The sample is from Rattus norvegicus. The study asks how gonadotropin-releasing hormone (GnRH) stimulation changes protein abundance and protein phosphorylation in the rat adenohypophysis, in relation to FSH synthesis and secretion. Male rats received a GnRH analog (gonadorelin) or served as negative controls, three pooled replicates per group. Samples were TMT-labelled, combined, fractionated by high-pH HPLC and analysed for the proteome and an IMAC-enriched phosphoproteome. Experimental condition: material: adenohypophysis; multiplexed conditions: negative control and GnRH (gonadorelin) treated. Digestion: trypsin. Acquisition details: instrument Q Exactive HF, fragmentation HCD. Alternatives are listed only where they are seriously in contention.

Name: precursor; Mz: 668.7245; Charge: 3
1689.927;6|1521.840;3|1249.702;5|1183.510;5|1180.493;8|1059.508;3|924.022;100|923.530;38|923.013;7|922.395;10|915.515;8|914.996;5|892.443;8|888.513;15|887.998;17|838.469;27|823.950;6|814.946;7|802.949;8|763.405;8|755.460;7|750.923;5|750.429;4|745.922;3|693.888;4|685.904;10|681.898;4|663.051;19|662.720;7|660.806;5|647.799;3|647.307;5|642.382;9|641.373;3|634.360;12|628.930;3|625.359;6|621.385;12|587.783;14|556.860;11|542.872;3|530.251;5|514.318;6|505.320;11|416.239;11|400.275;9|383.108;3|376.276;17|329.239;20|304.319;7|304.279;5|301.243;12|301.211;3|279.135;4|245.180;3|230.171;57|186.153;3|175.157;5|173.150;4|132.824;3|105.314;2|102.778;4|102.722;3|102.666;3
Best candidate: (+229.16)-VANQIK(+229.16)EEEEK(+229.16) (0.99)
Mods: a TMT 6/10/11-plex tag on the N-terminus, a TMT 6/10/11-plex tag on K6 and a TMT 6/10/11-plex tag on K11
Molecular formula: C79[13C]12H153N18[15N]3O28
Theoretical neutral mass: 2003.1508 Da
Mass error: +0.5 ppm
Cleavages seen: 10 of 10
Taxon: Rattus norvegicus
Observed mass: 2003.152 Da
Order not fixed by the main ion series: none
Fragment assignments:
230.171  intact tag
838.469  y10 2+
329.239  b1
663.051  parent-NH3 3+
376.276  y1
634.360  y3
301.243  a1
621.385  b7 2+
505.320  y2
556.860  b6 2+
685.904  b8 2+
400.275  b2
642.382  b4
892.443  y5
763.405  y4
802.949  y9 2+
662.720  parent-H2O 3+
755.460  b5
814.946  b10 2+
625.359  y6 2+
514.318  b3
1249.702  y6
750.429  b9 2+
681.898  y7 2+
745.922  y8 2+